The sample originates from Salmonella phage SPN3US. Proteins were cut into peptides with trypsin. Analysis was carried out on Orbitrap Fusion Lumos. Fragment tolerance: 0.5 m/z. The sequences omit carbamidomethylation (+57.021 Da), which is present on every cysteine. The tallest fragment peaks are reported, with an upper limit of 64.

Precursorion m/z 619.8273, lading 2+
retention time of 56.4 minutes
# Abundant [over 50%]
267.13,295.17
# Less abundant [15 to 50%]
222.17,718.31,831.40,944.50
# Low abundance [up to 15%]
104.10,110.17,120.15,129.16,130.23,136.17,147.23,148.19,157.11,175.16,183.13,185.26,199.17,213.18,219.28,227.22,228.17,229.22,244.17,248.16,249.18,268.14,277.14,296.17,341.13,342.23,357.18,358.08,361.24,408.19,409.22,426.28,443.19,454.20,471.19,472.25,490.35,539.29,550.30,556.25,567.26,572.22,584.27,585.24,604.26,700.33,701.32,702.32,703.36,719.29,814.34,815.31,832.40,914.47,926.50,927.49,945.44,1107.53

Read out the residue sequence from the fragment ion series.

The uncharged mass of the precursor at m/z 619.8273 (2+) is 1237.640 Da.

Start at 19.018 (water plus a proton) and follow the y series from the C-terminus:
y1 147.23: +128.21 = K/Q
y2 248.16: +100.93 = T
y3 361.24: +113.08 = L/I
y4 490.35: +129.11 = E
y5 604.26: +113.91 = N
y6 718.31: +114.05 = N
y7 831.40: +113.09 = L/I
y8 944.50: +113.10 = L/I
y9 1107.53: +163.03 = Y
Spacing between the final y ion and MH+: 131.12 = M

For the b series, read from the N-terminus and start from a proton (1.007):
b2 295.17: +294.16 = possibly F + F, or F + M(+15.99), or M + Y, or M(+15.99) + M(+15.99) (order not shown)
b3 408.19: +113.02 = L/I

It matches MYILNNELTK, which is 1237.638 Da by calculation. The steps do not tell L from I or K from Q, so the letters chosen there are not shown by the ladders.

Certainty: very high
Identified fragments: y_1-H2O+ = 129.16, immonium Y = 136.17, y_1+ = 147.23, y_2+ = 248.16, a_2+ = 267.13, b_2-H2O+ = 277.14, b_2+ = 295.17, y_3+ = 361.24, b_3+ = 408.19, b_3+ iso1 = 409.22, y_4+ = 490.35, y_5+ = 604.26, y_6-H2O+ = 700.33, y_6-NH3+ = 701.32, y_6-NH3+ iso1 = 702.32, y_6+ = 718.31, y_6+ iso1 = 719.29, y_7-NH3+ = 814.34, y_7+ = 831.40, y_7+ iso1 = 832.40, y_8-H2O+ = 926.50, y_8-NH3+ = 927.49, y_8+ = 944.50, y_8+ iso1 = 945.44, y_9+ = 1107.53